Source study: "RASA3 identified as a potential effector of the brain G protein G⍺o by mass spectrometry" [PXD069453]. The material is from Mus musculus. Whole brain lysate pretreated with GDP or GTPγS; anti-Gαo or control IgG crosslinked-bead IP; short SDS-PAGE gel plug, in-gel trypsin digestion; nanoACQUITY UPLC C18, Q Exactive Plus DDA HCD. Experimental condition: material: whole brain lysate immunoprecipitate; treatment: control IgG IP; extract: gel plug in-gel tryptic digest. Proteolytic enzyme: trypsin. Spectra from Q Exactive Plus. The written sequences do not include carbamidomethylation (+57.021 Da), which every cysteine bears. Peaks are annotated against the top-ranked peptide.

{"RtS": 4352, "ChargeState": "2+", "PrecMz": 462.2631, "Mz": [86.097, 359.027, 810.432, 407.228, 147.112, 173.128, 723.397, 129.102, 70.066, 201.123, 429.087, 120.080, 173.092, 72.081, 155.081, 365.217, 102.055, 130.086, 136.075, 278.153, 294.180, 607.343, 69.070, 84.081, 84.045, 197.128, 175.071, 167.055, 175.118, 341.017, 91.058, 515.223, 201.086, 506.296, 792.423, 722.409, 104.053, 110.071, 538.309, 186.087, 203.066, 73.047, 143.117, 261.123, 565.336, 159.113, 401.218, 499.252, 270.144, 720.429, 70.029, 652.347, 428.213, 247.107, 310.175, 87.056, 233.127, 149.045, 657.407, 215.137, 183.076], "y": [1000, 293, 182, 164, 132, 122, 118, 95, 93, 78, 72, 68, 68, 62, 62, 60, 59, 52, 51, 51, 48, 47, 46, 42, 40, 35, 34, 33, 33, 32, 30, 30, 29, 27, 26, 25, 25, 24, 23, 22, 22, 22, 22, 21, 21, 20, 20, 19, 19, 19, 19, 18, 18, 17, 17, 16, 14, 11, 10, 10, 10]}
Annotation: L/I immonium (86.10); y(8)+ (810.43); y(1)+ (147.11); a(2)+ (173.13); y(7)+ (723.40); y(1)-H2O+ (129.10); b(2)+ (201.12); F immonium (120.08); y(3)+ (365.22); y(1)-NH3+ (130.09); y(2)+ (294.18); K-NH3 immonium (84.08); y(8)-H2O+ (792.42); y(5)+ (565.34); b(5)-H2O+ (428.21)
Proposed sequence: ISGTSIAFK
Probability correct: 99%
Precursor mass error: -0.8 ppm; Cleavages seen: 6 of 8; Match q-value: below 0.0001; Neutral mass: 922.512 Da